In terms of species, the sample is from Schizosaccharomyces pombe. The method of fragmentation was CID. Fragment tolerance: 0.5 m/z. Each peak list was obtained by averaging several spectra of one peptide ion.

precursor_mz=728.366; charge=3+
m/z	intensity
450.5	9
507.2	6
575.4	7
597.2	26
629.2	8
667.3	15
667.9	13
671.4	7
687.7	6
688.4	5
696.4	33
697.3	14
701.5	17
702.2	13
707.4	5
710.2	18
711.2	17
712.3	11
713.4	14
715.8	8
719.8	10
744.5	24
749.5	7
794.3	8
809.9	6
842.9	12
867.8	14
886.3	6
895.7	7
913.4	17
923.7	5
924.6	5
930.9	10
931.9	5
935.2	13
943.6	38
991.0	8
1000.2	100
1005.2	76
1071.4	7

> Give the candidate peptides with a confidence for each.
AILGGDDTVASIM(+15.99)NLVM(+15.99)QFR (near certain, 99%)

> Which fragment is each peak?
597.2 is y4+; 696.4 is y5+; 671.4 is y11++; 886.3 is y15++; 943.6 is y17++; 1000.2 is y18++; 913.4 is b10+; 744.5 is b15++; 867.8 is b17++; 1005.2 is b19++; 991.0 is y18-H2O++; 697.3 is y5+ isotope